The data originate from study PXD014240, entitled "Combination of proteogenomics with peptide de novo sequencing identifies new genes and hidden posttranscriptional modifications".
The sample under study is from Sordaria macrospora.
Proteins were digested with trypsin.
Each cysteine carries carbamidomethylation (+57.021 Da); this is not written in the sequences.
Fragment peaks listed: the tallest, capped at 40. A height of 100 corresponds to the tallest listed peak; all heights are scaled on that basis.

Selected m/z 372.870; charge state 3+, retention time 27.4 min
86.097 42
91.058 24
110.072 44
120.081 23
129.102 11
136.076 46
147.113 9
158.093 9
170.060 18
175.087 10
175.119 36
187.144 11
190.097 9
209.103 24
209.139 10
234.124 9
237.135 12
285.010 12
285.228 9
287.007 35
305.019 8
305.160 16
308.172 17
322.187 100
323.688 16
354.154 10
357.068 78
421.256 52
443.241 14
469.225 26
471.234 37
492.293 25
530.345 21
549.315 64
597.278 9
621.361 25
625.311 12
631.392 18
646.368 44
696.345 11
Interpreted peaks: y1 +R = 175.119 | y2 +F = 322.187 | y3 +V = 421.256 | y4 +A = 492.293 | y5 +G = 549.315 | y6 +P = 646.368 | y6++ = 323.688 | b4 = 471.234 | b6 +PG = 625.311 | b7 +A = 696.345 | y1-NH3 = 158.093 | y2-NH3 = 305.160 | b3-H2O = 354.154 | a4 = 443.241 | internal AH = 209.103 | internal HV-CO = 209.139 | internal HV = 237.135 | internal AHV = 308.172 | immonium H = 110.072 | immonium F = 120.081 | immonium Y = 136.076
Peptide call: YAHVPGAVFR [very strong, 99%]
Theoretical neutral mass: 1115.5876 Da
Cleavages seen: 6 of 9
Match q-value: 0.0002
Residues the ladder does not order: Y1-V4